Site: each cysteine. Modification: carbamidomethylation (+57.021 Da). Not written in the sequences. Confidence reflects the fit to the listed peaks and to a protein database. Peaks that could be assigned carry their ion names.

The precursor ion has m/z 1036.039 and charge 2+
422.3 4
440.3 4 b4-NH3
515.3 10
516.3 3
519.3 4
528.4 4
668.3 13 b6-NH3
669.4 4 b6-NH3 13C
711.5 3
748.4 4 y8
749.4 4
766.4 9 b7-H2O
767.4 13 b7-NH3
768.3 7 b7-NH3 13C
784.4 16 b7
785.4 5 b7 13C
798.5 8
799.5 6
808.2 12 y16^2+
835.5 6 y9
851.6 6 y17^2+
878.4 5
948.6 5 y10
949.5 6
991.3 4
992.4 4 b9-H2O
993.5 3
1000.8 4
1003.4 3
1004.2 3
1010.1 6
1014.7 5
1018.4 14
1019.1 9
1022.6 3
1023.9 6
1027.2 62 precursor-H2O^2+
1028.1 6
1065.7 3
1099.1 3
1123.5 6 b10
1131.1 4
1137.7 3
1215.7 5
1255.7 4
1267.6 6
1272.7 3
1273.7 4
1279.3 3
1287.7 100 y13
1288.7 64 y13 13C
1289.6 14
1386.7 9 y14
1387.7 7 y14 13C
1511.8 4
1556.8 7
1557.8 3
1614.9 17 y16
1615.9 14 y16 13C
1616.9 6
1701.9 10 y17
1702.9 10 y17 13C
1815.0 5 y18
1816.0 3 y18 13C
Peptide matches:
* QQISPMVPEILSSVDASAAK (high)
Theoretical neutral mass: 2070.0667 Da; Cleavages seen: 8 of 19; Order not fixed by the main ion series: P5-M6, P8-I10, S13-K20

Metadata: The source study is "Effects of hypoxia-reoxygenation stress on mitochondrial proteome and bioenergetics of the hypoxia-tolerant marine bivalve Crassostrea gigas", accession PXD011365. Sample organism: Magallana gigas. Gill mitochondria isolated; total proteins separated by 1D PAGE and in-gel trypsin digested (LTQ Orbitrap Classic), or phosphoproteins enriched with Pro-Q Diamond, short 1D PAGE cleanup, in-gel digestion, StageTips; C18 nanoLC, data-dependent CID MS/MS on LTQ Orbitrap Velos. Experimental condition: material: gill mitochondria; extract: phosphoprotein-enriched mitochondrial proteins. Proteolysis was carried out with trypsin. Fragment tolerance: 0.5 m/z.